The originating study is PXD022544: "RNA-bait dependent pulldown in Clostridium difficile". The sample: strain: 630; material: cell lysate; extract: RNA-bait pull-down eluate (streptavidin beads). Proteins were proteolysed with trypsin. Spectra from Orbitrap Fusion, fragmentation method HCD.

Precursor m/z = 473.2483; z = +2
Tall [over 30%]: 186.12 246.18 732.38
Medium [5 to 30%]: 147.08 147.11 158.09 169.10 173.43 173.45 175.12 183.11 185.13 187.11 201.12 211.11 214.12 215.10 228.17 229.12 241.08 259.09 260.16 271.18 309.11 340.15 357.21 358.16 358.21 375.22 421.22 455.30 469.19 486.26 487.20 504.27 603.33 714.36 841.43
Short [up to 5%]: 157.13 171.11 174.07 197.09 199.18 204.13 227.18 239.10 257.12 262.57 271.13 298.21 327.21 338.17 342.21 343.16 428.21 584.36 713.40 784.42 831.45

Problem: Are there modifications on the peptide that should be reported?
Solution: Nope.

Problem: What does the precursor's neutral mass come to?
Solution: 944.482 Da. Working: subtract the proton mass 1.00728 from the m/z, then multiply by 2.

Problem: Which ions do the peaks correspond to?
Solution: {"147.11": "y1 +K", "246.18": "y2 +V", "375.22": "y3 +E", "504.27": "y4 +E", "603.33": "y5 +V", "732.38": "y6 +E", "831.45": "y7 +V", "214.12": "b2 +NV", "343.16": "b3 +E", "228.17": "y2-18", "357.21": "y3-18", "486.26": "y4-18", "714.36": "y6-18", "197.09": "b2-17", "186.12": "a2", "201.12": "internal-VE-28", "211.11": "internal-VE-18", "229.12": "internal-VE", "241.08": "internal-EE-18", "259.09": "internal-EE", "340.15": "internal-EVE-18", "358.16": "internal-EVE", "487.20": "internal-EVEE"}

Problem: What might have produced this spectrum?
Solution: NVEVEEVK
Confidence: 99%
Lower-ranked matches: none

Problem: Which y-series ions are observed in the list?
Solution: y1, y2, y3, y4, y5, y6 and y7.